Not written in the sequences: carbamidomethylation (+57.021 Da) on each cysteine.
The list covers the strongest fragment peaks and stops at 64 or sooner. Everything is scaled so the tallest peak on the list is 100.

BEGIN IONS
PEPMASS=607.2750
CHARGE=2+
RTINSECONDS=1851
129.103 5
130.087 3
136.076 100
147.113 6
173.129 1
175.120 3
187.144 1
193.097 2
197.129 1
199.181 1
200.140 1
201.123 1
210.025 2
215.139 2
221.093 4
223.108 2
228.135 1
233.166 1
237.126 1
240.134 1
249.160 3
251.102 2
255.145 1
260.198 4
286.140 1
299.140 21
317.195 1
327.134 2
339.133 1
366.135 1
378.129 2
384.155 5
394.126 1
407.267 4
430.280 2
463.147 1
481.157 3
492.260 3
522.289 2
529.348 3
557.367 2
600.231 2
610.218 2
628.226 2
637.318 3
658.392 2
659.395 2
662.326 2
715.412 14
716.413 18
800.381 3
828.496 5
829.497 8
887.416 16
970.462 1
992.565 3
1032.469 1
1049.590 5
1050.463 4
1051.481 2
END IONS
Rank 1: YYSYDDFLK
Chance of being right: 99%
Monoisotopic mass: 1212.5339 Da | Share of listed intensity explained: 61% | Neutral mass: 1212.535 Da
Fragment annotation:
ion	m/z
y1-H2O	129.103
y1-NH3	130.087
Imm-Y	136.076
y1	147.113
internal-YS-CO	223.108
internal-YS	251.102
y2	260.198
a2	299.140
b2	327.134
internal-DDF	378.129
internal-YDD	394.126
y3	407.267
internal-SYDD	481.157
y4	522.289
y5	637.318
y6	800.381
y7	887.416
y8-H2O	1032.469
y8	1050.463
Another precursor seems to contribute: YGYLGEVIAAR (2+), giving y1 175.120, b2 221.093, y3 317.195, b3 384.155, y4 430.280, y5 529.348, y6 658.392, y7 715.412, y8 828.496

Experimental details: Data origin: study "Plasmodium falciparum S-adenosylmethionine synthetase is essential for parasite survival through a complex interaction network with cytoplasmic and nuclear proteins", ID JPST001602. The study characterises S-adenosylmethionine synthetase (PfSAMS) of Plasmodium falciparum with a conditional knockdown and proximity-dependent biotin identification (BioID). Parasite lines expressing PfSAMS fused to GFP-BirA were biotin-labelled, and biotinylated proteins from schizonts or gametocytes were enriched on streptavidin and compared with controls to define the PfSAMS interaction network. The sample: organism: Plasmodium falciparum; strain: NF54; extract: streptavidin pull-down of biotinylated proteins; method: nanoLC-MS/MS Orbitrap Exploris 480 DDA positive mode. Protease for the digest: trypsin. Which fragmentation method? HCD.